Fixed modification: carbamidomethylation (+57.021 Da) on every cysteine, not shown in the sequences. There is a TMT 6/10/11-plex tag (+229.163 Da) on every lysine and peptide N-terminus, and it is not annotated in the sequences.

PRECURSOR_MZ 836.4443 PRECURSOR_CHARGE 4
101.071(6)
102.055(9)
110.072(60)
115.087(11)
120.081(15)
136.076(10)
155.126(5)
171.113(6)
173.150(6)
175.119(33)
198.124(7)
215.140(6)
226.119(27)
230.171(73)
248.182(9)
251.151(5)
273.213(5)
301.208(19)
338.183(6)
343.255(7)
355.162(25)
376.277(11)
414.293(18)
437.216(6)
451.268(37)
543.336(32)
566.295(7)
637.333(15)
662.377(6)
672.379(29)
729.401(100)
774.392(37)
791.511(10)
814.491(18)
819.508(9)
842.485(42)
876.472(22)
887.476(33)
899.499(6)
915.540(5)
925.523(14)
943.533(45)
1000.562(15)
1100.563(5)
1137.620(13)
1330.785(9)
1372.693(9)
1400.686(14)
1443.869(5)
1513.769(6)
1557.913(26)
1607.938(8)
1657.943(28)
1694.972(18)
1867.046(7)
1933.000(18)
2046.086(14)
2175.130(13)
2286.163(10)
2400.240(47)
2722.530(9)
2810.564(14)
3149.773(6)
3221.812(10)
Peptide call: ALEEGLTPQEICDKYHIIHADIYR
Probability correct: 99%
Elemental formula: C144[13C]8H238N36[15N]2O44S
Precursor mass error: -0.1 ppm
Backbone bonds with an ion: 20 of 23
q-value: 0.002
Source protein: Methionine--tRNA ligase, cytoplasmic (MARS1, P56192)
Protein positions: 322-345
Taxon: Homo sapiens
Precursor neutral mass: 3341.748 Da
Assigned peaks: imm(Q) 101.071 | imm(E) 102.055 | imm(H) 110.072 | imm(Y) 136.076 | int. GL 171.113 | y1 175.119 | int. PQ-CO 198.124 | int. LT 215.140 | int. PQ 226.119 | whole tag 230.171 | int. HI 251.151 | a1 273.213 | b1 301.208 | y2 338.183 | int. PQE 355.162 | b2 414.293 | int. IHAD 437.216 | y3 451.268 | b3 543.336 | y4 566.295 | y5 637.333 | b4 672.379 | b5 729.401 | y6 774.392 | a6 814.491 | b6 842.485 | y7 887.476 | a7 915.540 | b7-H2O 925.523 | b7 943.533 | y8 1000.562 | y9 1137.620 | y11 1657.943 | y13 1933.000 | y14 2046.086 | y15 2175.130 | y16-NH3 2286.163 | y17 2400.240

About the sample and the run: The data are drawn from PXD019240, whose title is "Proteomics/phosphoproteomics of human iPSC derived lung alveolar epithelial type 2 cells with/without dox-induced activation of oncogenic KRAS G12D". This one is from Homo sapiens. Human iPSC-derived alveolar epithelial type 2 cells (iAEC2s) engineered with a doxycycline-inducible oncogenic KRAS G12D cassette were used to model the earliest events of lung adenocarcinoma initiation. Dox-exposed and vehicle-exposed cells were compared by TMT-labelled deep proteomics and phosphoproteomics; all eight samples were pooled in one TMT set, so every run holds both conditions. The sample: strain: iPSC line with NKX2-1 GFP and SFTPC tdTomato reporters; material: iPSC-derived alveolar epithelial type 2 cells; genotype: doxycycline-inducible KRAS G12D in AAVS1; extract: whole proteome; tmt mix: doxycycline vs vehicle. The proteins underwent trypsin digestion. Data were collected on Q Exactive HF-X. Processing: isotope clusters collapsed and converted to charge 1; other peaks left as measured.